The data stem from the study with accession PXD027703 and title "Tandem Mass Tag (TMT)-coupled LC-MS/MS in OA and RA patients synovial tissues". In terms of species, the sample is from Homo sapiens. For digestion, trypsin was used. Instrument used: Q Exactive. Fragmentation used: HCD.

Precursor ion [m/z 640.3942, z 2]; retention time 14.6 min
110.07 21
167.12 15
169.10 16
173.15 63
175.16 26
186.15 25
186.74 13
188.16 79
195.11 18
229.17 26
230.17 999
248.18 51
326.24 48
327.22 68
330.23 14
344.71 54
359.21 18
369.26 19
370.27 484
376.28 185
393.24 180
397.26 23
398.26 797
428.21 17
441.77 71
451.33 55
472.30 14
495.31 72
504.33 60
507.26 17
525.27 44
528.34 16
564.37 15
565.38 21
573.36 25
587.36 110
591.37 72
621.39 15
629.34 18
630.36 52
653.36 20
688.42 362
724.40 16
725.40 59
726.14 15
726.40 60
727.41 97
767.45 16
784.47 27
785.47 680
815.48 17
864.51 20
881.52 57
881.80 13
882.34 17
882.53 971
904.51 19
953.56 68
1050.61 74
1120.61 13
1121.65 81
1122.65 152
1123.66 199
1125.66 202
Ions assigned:
y1 +K[TMT6plex] 376.28
y2 +Q 504.33
y3 +S 591.37
y4 +P 688.42
y4++ 344.71
y5 +P 785.47
y5++ 393.24
y6 +P 882.53
y6++ 441.77
y7 +A 953.56
b1 +[TMT6plex]-P 327.22
b2 +A 398.26
b3 +P 495.31
b7 904.51
y6-H2O 864.51
a2 370.27
internal PP-CO 167.12
internal AP 169.10
internal PP 195.11
internal PPPSQ 507.26
whole tag 230.17
Interpretation: [TMT6plex]-PAPPPSQK[TMT6plex]
Match confidence: secure
Modified residues: a TMT 6/10/11-plex tag on the N-terminus and a TMT 6/10/11-plex tag on K8; Calculated monoisotopic mass: 1278.7702 Da; Mass error: +2.9 ppm; Share of listed intensity explained: 73%; Backbone bonds with an ion: 7 of 7; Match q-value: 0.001; From protein: Target of Nesh-SH3 (ABI3BP, Q7Z7G0); Residues: 98-105; Stretches of unproven order: none